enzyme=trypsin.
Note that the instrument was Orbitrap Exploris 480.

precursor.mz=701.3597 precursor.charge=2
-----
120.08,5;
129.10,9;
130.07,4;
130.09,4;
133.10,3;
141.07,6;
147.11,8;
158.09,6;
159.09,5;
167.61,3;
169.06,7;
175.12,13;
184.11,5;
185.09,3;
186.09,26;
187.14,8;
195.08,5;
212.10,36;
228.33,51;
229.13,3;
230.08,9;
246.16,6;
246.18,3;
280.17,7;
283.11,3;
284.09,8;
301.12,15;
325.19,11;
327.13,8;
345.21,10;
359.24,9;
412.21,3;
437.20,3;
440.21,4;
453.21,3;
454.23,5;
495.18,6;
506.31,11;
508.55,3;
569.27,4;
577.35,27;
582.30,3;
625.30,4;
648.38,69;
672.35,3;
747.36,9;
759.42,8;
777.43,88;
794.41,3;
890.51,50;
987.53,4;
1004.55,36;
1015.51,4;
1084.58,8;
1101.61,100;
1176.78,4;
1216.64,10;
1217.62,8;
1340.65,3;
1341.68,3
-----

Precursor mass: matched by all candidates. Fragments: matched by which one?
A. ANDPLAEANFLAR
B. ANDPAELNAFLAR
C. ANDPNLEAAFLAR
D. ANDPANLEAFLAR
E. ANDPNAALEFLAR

Answer: C
The number of matched b and y ions is 9 for A, 10 for B, 14 for C, 10 for D and 10 for E.

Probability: 99%
Peak annotations: 1101.61 y10 | 777.43 y7 | 648.38 y6 | 890.51 y8 | 212.10 int. PN | 1004.55 y9 | 577.35 y5 | 186.09 b2 | 301.12 b3 | 175.12 y1 | 325.19 int. PNL | 506.31 y4 | 1216.64 y11 | 359.24 y3 | 230.08 int. ND | 1084.58 y10-NH3 | 759.42 y7-H2O | 327.13 int. NDP | 284.09 b3-NH3 | 169.06 b2-NH3 | 246.16 y2 | 158.09 a2 | 495.18 b5-NH3 | 120.08 F immonium | 184.11 int. PN-CO | 454.23 int. PNLE | 625.30 b6 | 987.53 y9-NH3 | 440.21 int. DPNL | 229.13 y2-NH3 | 283.11 b3-H2O